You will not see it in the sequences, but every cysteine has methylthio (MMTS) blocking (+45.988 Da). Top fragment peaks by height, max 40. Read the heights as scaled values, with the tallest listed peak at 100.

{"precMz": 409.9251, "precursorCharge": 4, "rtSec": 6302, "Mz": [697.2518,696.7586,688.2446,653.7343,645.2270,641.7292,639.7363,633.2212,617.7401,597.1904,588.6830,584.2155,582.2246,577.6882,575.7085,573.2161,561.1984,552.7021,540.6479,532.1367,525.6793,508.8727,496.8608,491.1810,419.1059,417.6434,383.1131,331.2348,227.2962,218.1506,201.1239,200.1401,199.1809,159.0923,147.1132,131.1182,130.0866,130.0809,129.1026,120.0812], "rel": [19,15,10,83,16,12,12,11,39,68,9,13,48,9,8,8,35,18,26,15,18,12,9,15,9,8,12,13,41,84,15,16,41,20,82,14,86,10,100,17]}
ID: LIQDWFCNSDIAK with a calcium ion in place of two protons (+37.947 Da) (unlocalised)
Confidence: 90%
Runners-up: none
Precursor neutral mass: 1635.671 Da
Fragment annotation: 120.0812 is imm F | 129.1026 is y1-H2O | 130.0866 is y1-NH3 | 147.1132 is y1 | 159.0923 is imm W | 199.1809 is a2 | 200.1401 is y2-H2O | 201.1239 is y2-NH3 | 218.1506 is y2 | 331.2348 is y3 | 417.6434 is y7(2+) | 491.1810 is y8(2+) | 575.7085 is y9-NH3(2+) | 584.2155 is y9(2+) | 633.2212 is y10-NH3(2+) | 641.7292 is y10(2+) | 696.7586 is y11-H2O(2+) | 697.2518 is y11-NH3(2+)

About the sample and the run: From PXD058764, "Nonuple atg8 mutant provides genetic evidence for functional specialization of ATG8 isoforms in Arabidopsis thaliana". The sample material stems from Arabidopsis thaliana. The sample: strain: Col-0; material: seedlings, 7-day-old; extract: streptavidin pull-down of biotinylated proteins, on-bead trypsin digest. Digestion enzyme: trypsin. Instrument and fragmentation method: Orbitrap Exploris 480, HCD.